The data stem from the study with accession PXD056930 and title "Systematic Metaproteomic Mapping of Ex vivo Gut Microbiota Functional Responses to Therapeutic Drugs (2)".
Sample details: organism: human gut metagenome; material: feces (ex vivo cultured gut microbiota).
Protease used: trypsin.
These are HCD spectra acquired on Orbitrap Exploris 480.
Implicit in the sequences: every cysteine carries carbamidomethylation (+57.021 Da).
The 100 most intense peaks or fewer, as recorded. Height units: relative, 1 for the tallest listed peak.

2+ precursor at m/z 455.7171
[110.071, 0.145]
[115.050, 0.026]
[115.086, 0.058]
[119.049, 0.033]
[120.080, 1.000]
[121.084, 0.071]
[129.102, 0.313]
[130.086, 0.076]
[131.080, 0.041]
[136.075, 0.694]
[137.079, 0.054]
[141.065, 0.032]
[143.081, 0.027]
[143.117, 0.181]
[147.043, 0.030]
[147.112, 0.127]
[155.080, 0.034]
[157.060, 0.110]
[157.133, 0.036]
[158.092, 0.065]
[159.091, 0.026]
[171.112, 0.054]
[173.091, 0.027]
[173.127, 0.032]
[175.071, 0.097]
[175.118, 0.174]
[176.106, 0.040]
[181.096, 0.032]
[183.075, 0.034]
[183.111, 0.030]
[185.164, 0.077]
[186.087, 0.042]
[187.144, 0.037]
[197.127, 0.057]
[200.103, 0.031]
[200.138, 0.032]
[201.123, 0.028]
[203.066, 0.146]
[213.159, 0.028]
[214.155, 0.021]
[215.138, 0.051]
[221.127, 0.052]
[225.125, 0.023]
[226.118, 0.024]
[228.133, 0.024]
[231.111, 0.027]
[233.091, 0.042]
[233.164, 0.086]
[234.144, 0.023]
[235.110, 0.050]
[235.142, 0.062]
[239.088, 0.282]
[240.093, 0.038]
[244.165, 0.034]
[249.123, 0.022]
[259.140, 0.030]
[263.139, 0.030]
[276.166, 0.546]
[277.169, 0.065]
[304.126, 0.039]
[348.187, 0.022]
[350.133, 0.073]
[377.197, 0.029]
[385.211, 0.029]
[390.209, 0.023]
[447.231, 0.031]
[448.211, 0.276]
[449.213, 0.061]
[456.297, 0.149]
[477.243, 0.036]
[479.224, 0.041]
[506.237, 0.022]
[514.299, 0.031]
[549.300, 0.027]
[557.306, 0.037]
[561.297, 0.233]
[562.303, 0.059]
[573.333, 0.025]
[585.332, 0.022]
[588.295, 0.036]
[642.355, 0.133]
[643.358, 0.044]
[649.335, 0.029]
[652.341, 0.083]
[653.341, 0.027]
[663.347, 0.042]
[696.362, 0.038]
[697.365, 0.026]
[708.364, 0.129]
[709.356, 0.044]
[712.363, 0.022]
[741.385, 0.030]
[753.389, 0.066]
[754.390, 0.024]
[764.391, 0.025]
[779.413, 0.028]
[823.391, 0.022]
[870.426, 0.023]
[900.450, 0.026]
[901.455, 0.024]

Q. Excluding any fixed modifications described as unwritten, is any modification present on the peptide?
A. No.

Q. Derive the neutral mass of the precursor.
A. A neutral mass of 909.420 Da follows from (m/z − 1.00728) × 2.

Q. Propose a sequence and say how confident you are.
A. SDFLGDTR - 99%

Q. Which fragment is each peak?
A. y1 +R at 175.118, y2 +T at 276.166, y4 +GD at 448.211, y5 +L at 561.297, y6 +F at 708.364, y7 +D at 823.391, b2 +SD at 203.066, b3 +F at 350.133, y1-NH3 at 158.092, y2-NH3 at 259.140, a2 at 175.071, imm(F) at 120.080, imm(F) M+1 at 121.084, y2 M+1 at 277.169, y4 M+1 at 449.213, y5 M+1 at 562.303

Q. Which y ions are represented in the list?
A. y1, y2, y4, y5, y6 and y7.

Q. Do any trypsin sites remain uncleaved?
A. Count: 0.

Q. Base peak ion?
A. m/z 120.080 corresponds to imm(F), i.e. the immonium ion of phenylalanine.